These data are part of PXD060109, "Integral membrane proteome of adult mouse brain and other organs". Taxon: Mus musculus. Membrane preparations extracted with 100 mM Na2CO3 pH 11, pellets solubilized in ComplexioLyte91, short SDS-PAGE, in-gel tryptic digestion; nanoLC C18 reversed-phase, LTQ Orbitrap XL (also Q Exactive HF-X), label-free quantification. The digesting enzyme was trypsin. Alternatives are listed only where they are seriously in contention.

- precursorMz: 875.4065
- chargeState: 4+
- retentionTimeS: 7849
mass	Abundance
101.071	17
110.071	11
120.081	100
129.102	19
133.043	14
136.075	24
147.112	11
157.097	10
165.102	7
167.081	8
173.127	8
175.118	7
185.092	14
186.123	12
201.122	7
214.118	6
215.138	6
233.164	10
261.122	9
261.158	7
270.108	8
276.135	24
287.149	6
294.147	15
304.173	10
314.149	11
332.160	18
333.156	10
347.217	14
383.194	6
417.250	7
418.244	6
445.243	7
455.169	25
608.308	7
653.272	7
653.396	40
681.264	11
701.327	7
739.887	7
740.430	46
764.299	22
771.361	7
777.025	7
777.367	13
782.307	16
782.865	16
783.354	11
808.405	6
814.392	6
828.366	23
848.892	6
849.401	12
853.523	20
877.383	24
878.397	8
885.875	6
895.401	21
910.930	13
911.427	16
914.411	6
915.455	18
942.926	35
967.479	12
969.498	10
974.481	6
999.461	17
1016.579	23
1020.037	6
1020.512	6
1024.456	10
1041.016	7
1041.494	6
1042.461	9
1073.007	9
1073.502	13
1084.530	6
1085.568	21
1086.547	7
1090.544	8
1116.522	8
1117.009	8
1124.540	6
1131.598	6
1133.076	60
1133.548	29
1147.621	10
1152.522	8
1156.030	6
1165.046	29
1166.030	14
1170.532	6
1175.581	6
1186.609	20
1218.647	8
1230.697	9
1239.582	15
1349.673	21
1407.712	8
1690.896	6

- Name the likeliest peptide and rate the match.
  FRC(+47.98)PETLFQPSFIGMESAGIHETTYNSIM(+15.99)K
Assignment confidence: high, 90%

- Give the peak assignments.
  101.071 [imm(Q)], 110.071 [imm(H)], 120.081 [imm(F)], 129.102 [y1-H2O], 136.075 [imm(Y)], 147.112 [y1], 276.135 [y2-H2O], 287.149 [b2-NH3], 294.147 [y2], 304.173 [b2], 314.149 [int. PSF-H2O], 332.160 [int. PSF], 445.243 [int. PSFI], 455.169 [b3], 608.308 [y5], 653.272 [a5], 681.264 [b5], 764.299 [b6-H2O], 771.361 [y6], 777.025 [y21+++], 777.367 [y21+++ M+1], 782.307 [b6], 848.892 [y15++], 849.401 [y15++ M+1], 877.383 [b7-H2O], 895.401 [b7], 910.930 [y17-CH4SO++], 911.427 [y17-CH4SO++ M+1], 914.411 [y16++], 942.926 [y17++], 999.461 [y18++], 1024.456 [b8-H2O], 1042.461 [b8], 1073.007 [y19++], 1073.502 [y19++ M+1], 1116.522 [y20++], 1152.522 [b9-H2O], 1156.030 [y21-H2O++], 1165.046 [y21++], 1170.532 [b9], 1239.582 [y10]

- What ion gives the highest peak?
  m/z 120.081 is labelled imm(F), which refers to the immonium ion of phenylalanine.